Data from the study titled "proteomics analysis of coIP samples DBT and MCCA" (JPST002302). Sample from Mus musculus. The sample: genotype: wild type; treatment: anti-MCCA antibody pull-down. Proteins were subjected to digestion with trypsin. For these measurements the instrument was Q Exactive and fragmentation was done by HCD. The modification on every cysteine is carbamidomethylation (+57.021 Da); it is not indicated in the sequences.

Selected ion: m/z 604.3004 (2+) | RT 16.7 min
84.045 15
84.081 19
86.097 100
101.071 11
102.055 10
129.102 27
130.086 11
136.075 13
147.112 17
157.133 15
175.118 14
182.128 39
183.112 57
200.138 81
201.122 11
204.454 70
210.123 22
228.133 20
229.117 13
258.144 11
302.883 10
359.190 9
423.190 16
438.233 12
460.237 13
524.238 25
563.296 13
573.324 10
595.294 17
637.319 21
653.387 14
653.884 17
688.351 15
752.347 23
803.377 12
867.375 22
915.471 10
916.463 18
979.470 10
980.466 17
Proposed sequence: QVLDN(deam)LTM(ox)EK (probable, 90%)
Modifications: deamidation on N5 and oxidation on M8; Chemical formula: C50H86N12O20S; Calculated mass: 1206.5802 Da; Precursor mass error: +5.0 ppm; Share of listed intensity explained: 68%; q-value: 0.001; Protein's organism: Homo sapiens; Measured neutral mass: 1206.586 Da
Peaks accounted for:
84.045 15 E-H2O immonium
84.081 19 K-NH3 immonium
86.097 100 L/I immonium
101.071 11 a1
102.055 10 E immonium
129.102 27 y1-H2O
130.086 11 y1-NH3
136.075 13 ?
147.112 17 y1
157.133 15 ?
175.118 14 ?
182.128 39 ?
183.112 57 ?
200.138 81 a2
201.122 11 internal LD-CO
204.454 70 ?
210.123 22 b2-H2O
228.133 20 b2
229.117 13 internal LD
258.144 11 y2-H2O
302.883 10 ?
359.190 9 y3-CH4SO
423.190 16 y3
438.233 12 b4-H2O
460.237 13 y4-CH4SO
524.238 25 y4
563.296 13 ?
573.324 10 y5-CH4SO
595.294 17 prec-H2O++
637.319 21 y5
653.387 14 ?
653.884 17 ?
688.351 15 y6-CH4SO
752.347 23 y6
803.377 12 y7-CH4SO
867.375 22 y7
915.471 10 ?
916.463 18 y8-CH4SO
979.470 10 ?
980.466 17 y8